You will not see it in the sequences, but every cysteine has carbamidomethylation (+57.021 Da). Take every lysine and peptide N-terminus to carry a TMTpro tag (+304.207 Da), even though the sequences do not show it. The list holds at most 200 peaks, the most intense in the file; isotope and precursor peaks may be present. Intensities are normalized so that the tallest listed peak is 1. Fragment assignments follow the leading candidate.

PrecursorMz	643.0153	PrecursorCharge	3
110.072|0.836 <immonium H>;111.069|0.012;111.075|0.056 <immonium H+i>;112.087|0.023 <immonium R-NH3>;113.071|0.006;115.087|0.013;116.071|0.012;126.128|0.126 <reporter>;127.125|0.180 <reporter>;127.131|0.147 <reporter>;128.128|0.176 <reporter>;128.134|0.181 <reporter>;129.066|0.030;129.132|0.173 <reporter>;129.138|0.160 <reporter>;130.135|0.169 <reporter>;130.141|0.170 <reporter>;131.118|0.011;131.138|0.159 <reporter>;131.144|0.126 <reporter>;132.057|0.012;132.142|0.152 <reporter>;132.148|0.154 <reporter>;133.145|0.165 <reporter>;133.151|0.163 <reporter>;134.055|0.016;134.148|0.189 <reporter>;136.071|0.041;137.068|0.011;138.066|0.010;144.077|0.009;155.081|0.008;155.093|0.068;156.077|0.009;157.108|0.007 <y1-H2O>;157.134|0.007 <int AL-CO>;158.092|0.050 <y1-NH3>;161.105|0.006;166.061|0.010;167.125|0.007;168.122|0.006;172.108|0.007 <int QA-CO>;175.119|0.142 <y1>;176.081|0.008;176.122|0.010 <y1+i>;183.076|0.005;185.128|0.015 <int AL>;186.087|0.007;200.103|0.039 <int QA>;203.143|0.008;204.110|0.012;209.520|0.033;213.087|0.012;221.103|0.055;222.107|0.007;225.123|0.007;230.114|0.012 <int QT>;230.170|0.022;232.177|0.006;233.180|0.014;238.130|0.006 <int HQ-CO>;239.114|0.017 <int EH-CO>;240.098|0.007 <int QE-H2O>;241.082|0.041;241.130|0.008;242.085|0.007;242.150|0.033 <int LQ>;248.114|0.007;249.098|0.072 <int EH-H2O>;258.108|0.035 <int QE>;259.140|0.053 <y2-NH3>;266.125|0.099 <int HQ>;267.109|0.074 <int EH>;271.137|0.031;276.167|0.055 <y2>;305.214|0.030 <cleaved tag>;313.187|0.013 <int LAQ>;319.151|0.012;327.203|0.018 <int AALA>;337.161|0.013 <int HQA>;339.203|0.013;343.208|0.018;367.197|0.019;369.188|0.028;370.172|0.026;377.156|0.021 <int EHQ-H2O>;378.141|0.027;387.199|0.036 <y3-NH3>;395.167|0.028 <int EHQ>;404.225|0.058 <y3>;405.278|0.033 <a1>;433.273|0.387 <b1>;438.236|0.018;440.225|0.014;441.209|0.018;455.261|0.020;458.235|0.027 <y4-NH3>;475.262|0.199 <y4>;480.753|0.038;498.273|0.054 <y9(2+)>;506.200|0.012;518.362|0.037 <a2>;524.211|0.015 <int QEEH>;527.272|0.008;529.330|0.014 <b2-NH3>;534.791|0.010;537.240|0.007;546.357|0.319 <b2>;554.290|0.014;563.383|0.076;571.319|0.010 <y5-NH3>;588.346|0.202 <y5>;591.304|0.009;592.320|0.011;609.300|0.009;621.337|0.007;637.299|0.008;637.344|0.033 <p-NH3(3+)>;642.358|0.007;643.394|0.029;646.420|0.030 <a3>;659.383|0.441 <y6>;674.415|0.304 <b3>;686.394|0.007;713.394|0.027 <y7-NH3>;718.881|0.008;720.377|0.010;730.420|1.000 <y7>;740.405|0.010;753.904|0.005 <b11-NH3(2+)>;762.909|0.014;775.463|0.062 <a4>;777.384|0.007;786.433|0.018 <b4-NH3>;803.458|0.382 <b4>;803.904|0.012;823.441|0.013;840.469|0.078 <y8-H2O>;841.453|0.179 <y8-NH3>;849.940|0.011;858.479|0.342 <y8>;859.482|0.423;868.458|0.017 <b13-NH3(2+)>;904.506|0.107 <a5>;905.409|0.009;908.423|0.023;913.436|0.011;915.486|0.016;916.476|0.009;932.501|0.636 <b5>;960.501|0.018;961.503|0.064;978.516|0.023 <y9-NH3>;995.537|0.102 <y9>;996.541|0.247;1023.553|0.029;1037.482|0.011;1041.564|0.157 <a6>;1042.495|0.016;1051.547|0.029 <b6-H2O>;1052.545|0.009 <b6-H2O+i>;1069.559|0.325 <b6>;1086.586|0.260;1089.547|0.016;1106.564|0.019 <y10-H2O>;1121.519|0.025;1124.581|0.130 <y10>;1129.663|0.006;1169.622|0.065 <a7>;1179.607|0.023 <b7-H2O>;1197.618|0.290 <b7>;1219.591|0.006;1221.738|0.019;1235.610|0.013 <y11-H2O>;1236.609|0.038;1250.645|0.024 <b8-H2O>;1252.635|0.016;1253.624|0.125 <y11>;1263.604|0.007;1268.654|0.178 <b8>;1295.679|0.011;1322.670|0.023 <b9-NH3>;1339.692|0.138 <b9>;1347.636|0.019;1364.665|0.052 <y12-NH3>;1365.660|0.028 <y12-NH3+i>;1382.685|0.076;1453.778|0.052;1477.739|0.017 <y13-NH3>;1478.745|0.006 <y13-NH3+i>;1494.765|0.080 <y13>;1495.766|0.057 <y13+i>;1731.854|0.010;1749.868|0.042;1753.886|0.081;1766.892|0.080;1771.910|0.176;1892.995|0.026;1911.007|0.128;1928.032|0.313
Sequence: QLQEEHQAALAQTR (0.99)
Chemical formula: C75[13C]7H136N24[15N]2O27 | Calculated monoisotopic mass: 1926.0244 Da | Precursor error: -0.2 ppm | Explained intensity: 77% | Backbone bonds with an ion: 13 of 13 | Taxon: Python bivittatus | Measured neutral mass: 1926.024 Da | Residues the ladder does not order: none

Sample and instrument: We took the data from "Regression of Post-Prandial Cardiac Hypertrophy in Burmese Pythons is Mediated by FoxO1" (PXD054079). In terms of species, the sample is from Python bivittatus. Recorded for this sample: material: heart ventricle tissue; mixed: pooled feeding timepoints (TMT multiplex). The digesting enzyme was trypsin. Tandem mass spectra were obtained on Q Exactive HF-X. Where isotope peaks gave a fragment's charge, it was converted to its singly charged m/z.